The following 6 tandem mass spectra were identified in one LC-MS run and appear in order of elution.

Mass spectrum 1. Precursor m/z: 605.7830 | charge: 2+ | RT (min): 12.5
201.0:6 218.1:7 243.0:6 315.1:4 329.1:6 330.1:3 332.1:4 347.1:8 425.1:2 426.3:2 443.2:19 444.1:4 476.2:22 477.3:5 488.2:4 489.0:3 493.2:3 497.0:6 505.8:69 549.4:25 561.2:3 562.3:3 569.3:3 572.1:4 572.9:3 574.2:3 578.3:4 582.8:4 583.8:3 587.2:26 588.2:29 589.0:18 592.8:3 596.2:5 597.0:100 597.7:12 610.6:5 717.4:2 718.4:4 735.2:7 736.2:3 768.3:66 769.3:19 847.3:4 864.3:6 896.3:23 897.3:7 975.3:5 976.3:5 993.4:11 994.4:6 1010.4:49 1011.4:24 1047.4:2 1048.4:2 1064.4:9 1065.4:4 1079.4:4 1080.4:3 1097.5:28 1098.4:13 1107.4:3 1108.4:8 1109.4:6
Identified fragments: {"y2 +AK": 218.1, "y3 +E": 347.1, "y4 +E": 476.2, "y6 +YE": 768.3, "y7 +Q": 896.3, "y8 +N": 1010.4, "y8(2+)": 505.8, "y9 +S": 1097.5, "y9(2+)": 549.4, "b3 +ISN": 315.1, "b4 +Q": 443.2, "b6 +YE": 735.2, "b7 +E": 864.3, "b8 +E": 993.4, "b9 +A": 1064.4, "y3-H2O": 329.1, "y5-H2O": 587.2, "y9-H2O": 1079.4, "b4-H2O": 425.1, "b6-H2O": 717.4, "b6-NH3": 718.4, "b7-NH3": 847.3, "b8-H2O": 975.3, "b8-NH3": 976.3, "b9-NH3": 1047.4, "y5-NH3 or b5-H2O": 588.2, "parent-H2O(2+)": 597.0, "b4+i": 444.1, "y4+i": 477.3, "b6+i": 736.2, "y6+i": 769.3, "y7+i": 897.3, "b8+i": 994.4, "y8+i": 1011.4, "b9+i": 1065.4, "y9+i": 1098.4}
Putative IDs:
#1 ISNQYEEEAK | almost certain, 99%
Chemical formula: C51H79N13O21
Explained intensity: 82%
Residues the ladder does not order: Y5-E6

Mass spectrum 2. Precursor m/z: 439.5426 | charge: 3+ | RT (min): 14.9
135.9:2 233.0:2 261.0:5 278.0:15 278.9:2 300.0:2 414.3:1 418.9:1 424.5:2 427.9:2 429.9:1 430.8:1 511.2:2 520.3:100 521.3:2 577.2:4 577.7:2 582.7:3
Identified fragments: {"y9(2+)": 520.3, "b2 +YN": 278.0, "b2-NH3": 261.0}
Putative IDs:
#1 YNPDIDSEVHK | highly likely, 90%
Chemical formula: C57H85N15O21
Explained intensity: 81%
Residues the ladder does not order: Y1-N2, P3-K11

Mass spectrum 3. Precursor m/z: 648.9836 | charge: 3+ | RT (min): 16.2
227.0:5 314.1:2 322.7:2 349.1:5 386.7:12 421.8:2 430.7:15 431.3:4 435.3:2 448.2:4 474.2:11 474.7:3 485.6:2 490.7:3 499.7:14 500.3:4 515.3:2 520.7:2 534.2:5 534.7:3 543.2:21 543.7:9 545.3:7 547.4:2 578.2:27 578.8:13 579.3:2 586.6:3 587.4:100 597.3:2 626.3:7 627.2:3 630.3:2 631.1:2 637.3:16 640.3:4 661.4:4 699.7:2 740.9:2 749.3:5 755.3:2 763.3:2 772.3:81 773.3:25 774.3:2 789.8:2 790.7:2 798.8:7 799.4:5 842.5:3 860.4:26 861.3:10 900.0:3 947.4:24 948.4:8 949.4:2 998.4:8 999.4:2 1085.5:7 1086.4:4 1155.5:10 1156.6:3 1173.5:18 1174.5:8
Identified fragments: {"y3 +SDK": 349.1, "y4 +V": 448.2, "y7 +DTV": 763.3, "y8 +P": 860.4, "y8(2+)": 430.7, "y9 +S": 947.4, "y9(2+)": 474.2, "y11 +PE": 1173.5, "y11(2+)": 587.4, "b5": 545.3, "b6(2+) +V": 322.7, "b7 +Q": 772.3, "b7(2+)": 386.7, "b9 +PE": 998.4, "b9(2+)": 499.7, "b10 +S": 1085.5, "b10(2+)": 543.2, "b13(2+) +PDT": 699.7, "b14(2+) +V": 749.3, "b15(2+) +V": 798.8, "y11-H2O": 1155.5, "y11-H2O(2+)": 578.2, "b6-H2O": 626.3, "b7-NH3": 755.3, "b9-H2O(2+)": 490.7, "b12-H2O(2+)": 640.3, "b15-H2O(2+)": 789.8, "b7+i": 773.3, "y8+i": 861.3, "y9+i": 948.4, "b9+i": 999.4, "b10+i": 1086.4, "y11-H2O+i": 1156.6, "y11+i": 1174.5}
Putative IDs:
#1 KGETEVQPESPDTVVSDK | almost certain, 99%
Chemical formula: C81H133N21O34
Explained intensity: 81%
Residues the ladder does not order: K1-E5, P8-E9, D12-T13, S16-K18

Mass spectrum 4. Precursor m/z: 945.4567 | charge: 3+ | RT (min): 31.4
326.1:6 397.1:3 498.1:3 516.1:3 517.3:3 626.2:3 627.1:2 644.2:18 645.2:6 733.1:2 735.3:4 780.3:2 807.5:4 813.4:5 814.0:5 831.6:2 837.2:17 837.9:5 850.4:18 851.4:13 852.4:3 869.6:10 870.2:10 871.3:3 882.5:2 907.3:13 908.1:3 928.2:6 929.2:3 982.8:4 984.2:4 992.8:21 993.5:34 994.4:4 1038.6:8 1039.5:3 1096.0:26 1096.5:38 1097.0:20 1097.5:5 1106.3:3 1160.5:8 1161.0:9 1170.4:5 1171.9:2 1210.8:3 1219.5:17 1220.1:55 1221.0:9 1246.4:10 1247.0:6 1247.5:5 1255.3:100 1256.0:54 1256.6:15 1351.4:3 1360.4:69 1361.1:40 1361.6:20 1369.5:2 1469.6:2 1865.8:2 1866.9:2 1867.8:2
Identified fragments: {"y3 +PLP": 326.1, "y4 +A": 397.1, "y8": 850.4, "y21(2+)": 1096.5, "y22(2+) +Q": 1160.5, "b5": 516.1, "b6 +Q": 644.2, "b8 +PE": 870.2, "b13": 1369.5, "b18(2+)": 928.2, "b19(2+) +E": 992.8, "b23(2+)": 1219.5, "b24(2+) +A": 1255.3, "b26(2+) +PL": 1360.4, "y20-H2O(2+)": 1038.6, "b5-H2O": 498.1, "b6-H2O": 626.2, "b22-H2O(2+)": 1161.0, "b24-H2O(2+) or b24-NH3(2+)": 1246.4, "b6+i": 645.2, "b8+i": 871.3}
Putative IDs:
#1 GETEVQPESPDTVVSDKGEPEQVAPLP | highly likely, 90%
Chemical formula: C121H192N30O48
Explained intensity: 46%
Residues the ladder does not order: G1-V5, P7-E8, S9-V13, V14-G18, P20-V23, P25-L26

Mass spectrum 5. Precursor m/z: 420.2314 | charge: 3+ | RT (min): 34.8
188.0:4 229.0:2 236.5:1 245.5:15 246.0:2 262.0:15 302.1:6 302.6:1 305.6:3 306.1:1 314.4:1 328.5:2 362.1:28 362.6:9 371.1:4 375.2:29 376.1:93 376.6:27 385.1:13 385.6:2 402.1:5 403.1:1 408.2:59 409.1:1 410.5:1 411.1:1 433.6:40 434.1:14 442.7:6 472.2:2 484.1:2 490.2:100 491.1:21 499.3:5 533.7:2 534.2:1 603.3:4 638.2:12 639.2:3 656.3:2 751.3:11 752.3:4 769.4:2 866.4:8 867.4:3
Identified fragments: {"y7": 769.4, "y7(2+)": 385.1, "y8(2+) +D": 442.7, "b3 +FIN": 375.2, "b4 +D": 490.2, "b5 +L": 603.3, "b5(2+)": 302.1, "y8-H2O": 866.4, "y8-H2O(2+) or y8-NH3(2+)": 434.1, "b4+i": 491.1, "y8-H2O+i": 867.4}
Putative IDs:
#1 FINDLQANPVK | highly likely, 95%
Chemical formula: C57H91N15O17
Explained intensity: 36%
Residues the ladder does not order: F1-N3, Q6-K11

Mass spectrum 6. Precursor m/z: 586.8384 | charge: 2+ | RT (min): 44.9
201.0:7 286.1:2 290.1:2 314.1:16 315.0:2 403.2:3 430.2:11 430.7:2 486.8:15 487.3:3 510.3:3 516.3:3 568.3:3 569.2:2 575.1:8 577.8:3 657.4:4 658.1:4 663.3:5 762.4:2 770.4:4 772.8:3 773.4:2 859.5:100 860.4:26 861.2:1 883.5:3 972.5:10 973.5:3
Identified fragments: {"y2 +DR": 290.1, "y3 +L": 403.2, "y4 +L": 516.3, "y5 +F": 663.3, "y6 +V": 762.4, "y7 +P": 859.5, "y7(2+)": 430.2, "y8 +I": 972.5, "y8(2+)": 486.8, "b2 +AE": 201.0, "b3 +I": 314.1, "b5 +PV": 510.3, "b6 +F": 657.4, "b7 +L": 770.4, "b8 +L": 883.5, "a3": 286.1, "parent-H2O(2+)": 577.8, "y7+i": 860.4, "y8+i": 973.5}
Putative IDs:
#1 AEIPVFLLDR | almost certain, 99%
Chemical formula: C55H89N13O15
Explained intensity: 88%
Residues the ladder does not order: A1-E2, D9-R10

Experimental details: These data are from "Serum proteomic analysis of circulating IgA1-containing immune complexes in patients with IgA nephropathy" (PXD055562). Conditions of this sample: organism: Homo sapiens; material: blood serum; extract: polymeric IgA1 fraction. Digestion was done with trypsin. Instrument: LTQ Orbitrap Velos. MS2 resolution: low (0.5 m/z tolerance).